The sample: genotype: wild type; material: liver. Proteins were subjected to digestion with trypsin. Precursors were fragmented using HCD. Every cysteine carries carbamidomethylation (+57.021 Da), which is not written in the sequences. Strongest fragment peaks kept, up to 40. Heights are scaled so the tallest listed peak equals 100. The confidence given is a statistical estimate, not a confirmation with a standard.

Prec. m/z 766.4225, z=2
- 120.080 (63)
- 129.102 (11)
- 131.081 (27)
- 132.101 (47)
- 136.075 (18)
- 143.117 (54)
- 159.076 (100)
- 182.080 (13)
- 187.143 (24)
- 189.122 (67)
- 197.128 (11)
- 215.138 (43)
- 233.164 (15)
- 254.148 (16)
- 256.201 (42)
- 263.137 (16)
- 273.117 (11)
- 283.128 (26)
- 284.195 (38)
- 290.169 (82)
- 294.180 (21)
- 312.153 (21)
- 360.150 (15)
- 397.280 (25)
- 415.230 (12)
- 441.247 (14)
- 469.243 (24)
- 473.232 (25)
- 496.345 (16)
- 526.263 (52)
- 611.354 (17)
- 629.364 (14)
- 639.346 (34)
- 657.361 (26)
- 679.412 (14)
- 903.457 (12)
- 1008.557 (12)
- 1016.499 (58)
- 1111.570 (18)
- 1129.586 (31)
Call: EPLFGISTGNIITGL (prob. 45%); else EPLFGISTGNLITGL (prob. 45%)
I/L variants: identical fragment masses.
Marked peaks (first sequence): 159.08 -> internal TG, 290.17 -> y3, 189.12 -> y2, 120.08 -> Imm-F, 1016.50 -> b10, 526.26 -> b5-H2O, 132.10 -> y1, 215.14 -> internal IT, 639.35 -> b6-H2O, 1129.59 -> b11, 131.08 -> internal TG-CO, 657.36 -> b6, 469.24 -> b4-H2O, 187.14 -> internal IT-CO, 1111.57 -> b11-H2O, 360.15 -> internal STGN, 629.36 -> a6, 415.23 -> internal PLFG, 197.13 -> internal IT-H2O, 273.12 -> internal TGN